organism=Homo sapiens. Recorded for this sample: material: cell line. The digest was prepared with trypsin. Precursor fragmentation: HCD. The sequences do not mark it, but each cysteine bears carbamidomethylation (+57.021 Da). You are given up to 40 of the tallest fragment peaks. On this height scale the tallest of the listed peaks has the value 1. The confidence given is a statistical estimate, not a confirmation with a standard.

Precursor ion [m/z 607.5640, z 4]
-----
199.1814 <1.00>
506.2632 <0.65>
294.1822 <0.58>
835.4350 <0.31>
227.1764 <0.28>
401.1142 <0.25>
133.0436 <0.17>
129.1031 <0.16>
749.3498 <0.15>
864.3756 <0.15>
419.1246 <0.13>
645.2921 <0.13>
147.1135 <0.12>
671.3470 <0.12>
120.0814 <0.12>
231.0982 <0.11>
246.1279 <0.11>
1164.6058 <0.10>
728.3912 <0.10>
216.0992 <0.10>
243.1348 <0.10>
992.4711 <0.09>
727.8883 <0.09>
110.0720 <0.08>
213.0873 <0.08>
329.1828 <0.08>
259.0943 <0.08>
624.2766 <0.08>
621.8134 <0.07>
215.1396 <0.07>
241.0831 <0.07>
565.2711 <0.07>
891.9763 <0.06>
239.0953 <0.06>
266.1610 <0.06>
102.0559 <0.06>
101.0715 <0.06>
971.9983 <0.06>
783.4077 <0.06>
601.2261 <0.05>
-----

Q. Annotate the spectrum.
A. 147.1135 = y1 +K, 294.1822 = y2 +F, 506.2632 = y4 +PD, 749.3498 = y7 +GAD, 864.3756 = y8 +N(+0.98), 992.4711 = y9 +K, 565.2711 = y10++ +H, 621.8134 = y11++ +L, 671.3470 = y12++ +V, 727.8883 = y13++ +I, 835.4350 = y15++ +SQ, 891.9763 = y16++ +I, 971.9983 = y17++ +C, 227.1764 = b2 +LI, 645.2921 = b5 +EEC, 129.1031 = y1-H2O, 783.4077 = y14-NH3++, 199.1814 = a2, 213.0873 = internal DP, 215.1396 = internal IE-CO, 216.0992 = internal SQ, 231.0982 = internal EE-CO, 241.0831 = internal EE-H2O, 243.1348 = internal IE, 259.0943 = internal EE, 266.1610 = internal HK, 329.1828 = internal ISQ, 401.1142 = internal EEC-H2O, 419.1246 = internal EEC, 101.0715 = imm Q, 102.0559 = imm E, 110.0720 = imm H, 120.0814 = imm F, 133.0436 = imm C(cam), 728.3912 = y13++ M+1

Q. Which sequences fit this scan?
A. LIEECISQIVLHKN(+0.98)GADPDFK, very strong, 99%

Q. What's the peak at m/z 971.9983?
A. Peak at m/z 971.9983, assigned y17++: the last 17 residues (CISQIVLHKNGADPDFK), charge 2+.

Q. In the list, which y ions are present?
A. y1, y2, y4, y7, y8, y9, y10, y11, y12, y13, y15, y16 and y17.

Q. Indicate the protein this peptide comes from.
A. Protein diaphanous homolog 1 (DIAPH1, O60610), residues 433 to 453.